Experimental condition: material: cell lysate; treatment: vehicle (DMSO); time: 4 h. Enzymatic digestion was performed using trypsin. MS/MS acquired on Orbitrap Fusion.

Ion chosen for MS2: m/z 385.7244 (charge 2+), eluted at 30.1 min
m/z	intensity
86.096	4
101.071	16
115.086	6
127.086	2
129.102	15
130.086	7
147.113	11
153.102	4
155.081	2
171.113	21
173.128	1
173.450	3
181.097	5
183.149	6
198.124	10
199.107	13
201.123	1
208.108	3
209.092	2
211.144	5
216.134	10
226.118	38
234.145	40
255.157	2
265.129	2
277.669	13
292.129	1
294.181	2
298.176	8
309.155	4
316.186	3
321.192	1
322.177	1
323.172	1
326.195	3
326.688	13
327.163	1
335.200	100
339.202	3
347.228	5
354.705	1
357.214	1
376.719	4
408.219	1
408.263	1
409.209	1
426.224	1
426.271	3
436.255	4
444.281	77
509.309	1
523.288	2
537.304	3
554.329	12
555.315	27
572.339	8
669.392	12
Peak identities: 147.113 is y1, 234.145 is y2, 347.228 is y3, 444.281 is y4, 572.339 is y5, 669.392 is y6, 335.200 is y6^2, 199.107 is b2, 327.163 is b3, 537.304 is b5, 129.102 is y1-H2O, 130.086 is y1-NH3, 216.134 is y2-H2O, 426.271 is y4-H2O, 554.329 is y5-H2O, 555.315 is y5-NH3, 277.669 is y5-H2O^2, 326.195 is y6-H2O^2, 326.688 is y6-NH3^2, 181.097 is b2-H2O, 309.155 is b3-H2O, 171.113 is a2, 509.309 is a5, 376.719 is p-H2O^2, 173.128 is int. IS-CO, 183.149 is int. PI-CO, 198.124 is int. PQ-CO, 201.123 is int. IS, 211.144 is int. PI, 226.118 is int. PQ, 298.176 is int. PIS, 323.172 is int. PQP, 339.202 is int. QPI, 436.255 is int. PQPI, 523.288 is int. PQPIS, 86.096 is L/I immonium, 101.071 is Q immonium
Candidates:
1. TPQPISK	confident
Modified residues: none
Elemental formula: C34H59N9O11
Explained intensity: 93%
Backbone bonds with an ion: 6 of 6
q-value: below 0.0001
Stretches of unproven order: none